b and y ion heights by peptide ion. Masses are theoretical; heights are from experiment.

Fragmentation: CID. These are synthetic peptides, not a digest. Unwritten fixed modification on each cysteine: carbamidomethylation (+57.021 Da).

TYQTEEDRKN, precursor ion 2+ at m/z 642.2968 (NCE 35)
261.1557 4 y2
265.1183 17 b2
331.1668 4 y5²⁺
393.1768 12 b3
395.6881 1 y6²⁺
417.2568 74 y3
446.2120 3 y7²⁺
494.2245 12 b4
510.2412 37 y8²⁺
512.2225 6 b8²⁺
532.2838 30 y4
576.2700 14 b9²⁺
591.7729 38 y9²⁺
623.2672 25 b5
661.3264 41 y5
752.3098 4 b6
790.3690 45 y6
867.3367 15 b7
891.4166 100 y7
1019.4752 40 y8
1023.4378 10 b8
1151.5327 2 b9

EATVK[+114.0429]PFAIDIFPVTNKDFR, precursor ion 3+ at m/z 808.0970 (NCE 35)
322.1874 35 y2
340.1797 2 y5²⁺
370.7005 1 b6²⁺
390.7036 2 y6²⁺
401.2031 3 b4
437.2143 1 y3
444.2347 2 b7²⁺
488.7642 11 y8²⁺
562.2984 5 y9²⁺
565.3093 1 y4
593.8088 1 b10²⁺
618.8404 7 y10²⁺
643.3409 12 b5
676.3539 5 y11²⁺
679.3522 2 y5
723.8850 3 b12²⁺
732.8959 6 y12²⁺
740.3937 2 b6
768.4145 7 y13²⁺
772.4114 2 b13²⁺
780.3999 9 y6
841.9487 7 y14²⁺
872.4694 2 b15²⁺
879.4683 4 y7
887.4622 3 b7
890.4750 100 y15²⁺
929.4909 1 b16²⁺
958.4993 2 b8
976.5211 31 y8
993.5384 2 b17²⁺
1011.5440 34 y16²⁺
1051.0519 25 b18²⁺
1061.0782 6 y17²⁺
1071.5834 1 b9
1111.6021 7 y18²⁺
1123.5895 7 y9
1124.5861 6 b19²⁺
1147.1206 1 y19²⁺
1186.6102 2 b10
1236.6736 2 y10
1299.6943 1 b11
1351.7004 1 y11
1446.7627 1 b12

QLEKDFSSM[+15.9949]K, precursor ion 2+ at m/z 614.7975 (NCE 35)
242.1499 3 b2
294.1482 6 y2
307.6609 1 b5²⁺
371.1925 4 b3
381.1802 10 y3
468.2122 29 y4
499.2875 13 b4
541.7448 60 b9²⁺
550.7682 93 y9²⁺
730.3076 39 y6
761.3828 10 b6
848.4149 12 b7
935.4469 8 b8
1082.4823 37 b9
1100.5293 100 y9

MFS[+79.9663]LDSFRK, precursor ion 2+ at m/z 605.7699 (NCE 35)
269.1608 3 y4²⁺
279.1162 35 b2
303.2139 7 y2
326.6743 3 y5²⁺
383.2163 16 y6²⁺
446.1145 27 b3
450.2823 13 y3
466.7155 60 y7²⁺
532.7172 7 b8²⁺
537.3143 100 y4
540.2497 29 y8²⁺
559.1986 7 b4
652.3413 48 y5
674.2255 41 b5
761.2576 5 b6
765.4254 63 y6
908.3260 1 b7
932.4237 24 y7
1064.4271 11 b8
1079.4922 6 y8

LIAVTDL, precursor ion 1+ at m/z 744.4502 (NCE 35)
227.1754 9 b2
247.1288 5 y2
298.2125 34 b3
348.1765 15 y3
397.2809 64 b4
447.2449 28 y4
498.3286 45 b5
518.2820 42 y5
613.3555 100 b6
631.3661 11 y6

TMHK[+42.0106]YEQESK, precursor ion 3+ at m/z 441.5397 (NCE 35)
147.1128 20 y1
185.5808 6 b3²⁺
233.0954 8 b2
234.1448 47 y2
246.1266 3 y4²⁺
270.6336 6 b4²⁺
310.6479 5 y5²⁺
352.1653 30 b5²⁺
363.1874 22 y3
370.1544 20 b3
392.1796 15 y6²⁺
416.6866 48 b6²⁺
477.2324 28 y7²⁺
480.7158 21 b7²⁺
491.2460 54 y4
540.2599 23 b4
545.2371 23 b8²⁺
545.7618 100 y8²⁺
588.7531 87 b9²⁺
611.2820 67 y9²⁺
620.2886 44 y5
703.3232 12 b5
783.3519 6 y6
832.3658 4 b6
953.4575 3 y7
960.4244 2 b7

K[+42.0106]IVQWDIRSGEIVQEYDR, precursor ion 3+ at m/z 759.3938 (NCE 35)
256.1656 12 b4²⁺
284.1969 8 b2
290.1459 1 y2
349.2052 1 b5²⁺
355.6588 2 y5²⁺
383.2653 7 b3
405.1931 3 y6²⁺
406.7187 1 b6²⁺
453.2092 4 y3
461.7351 1 y7²⁺
511.3239 6 b4
526.2563 2 y8²⁺
541.3113 5 b8²⁺
582.2518 9 y4
584.8273 1 b9²⁺
598.2831 2 y10²⁺
613.3380 3 b10²⁺
676.3337 11 y11²⁺
677.8593 24 b11²⁺
697.4032 8 b5
710.3104 17 y5
732.8757 54 y12²⁺
734.4014 31 b12²⁺
783.9355 9 b13²⁺
790.3892 11 y13²⁺
809.3788 20 y6
812.4301 13 b6
847.9648 4 b14²⁺
883.4288 22 y14²⁺
912.4861 6 b15²⁺
922.4629 12 y7
925.5142 4 b7
947.4581 30 y15²⁺
994.0178 2 b16²⁺
996.9923 100 y16²⁺
1051.5055 8 y8
1053.5343 2 y17²⁺
1081.6152 2 b8
1108.5270 1 y9
1195.5590 1 y10
1225.6688 1 b10
1354.7114 2 b11
1467.7954 2 b12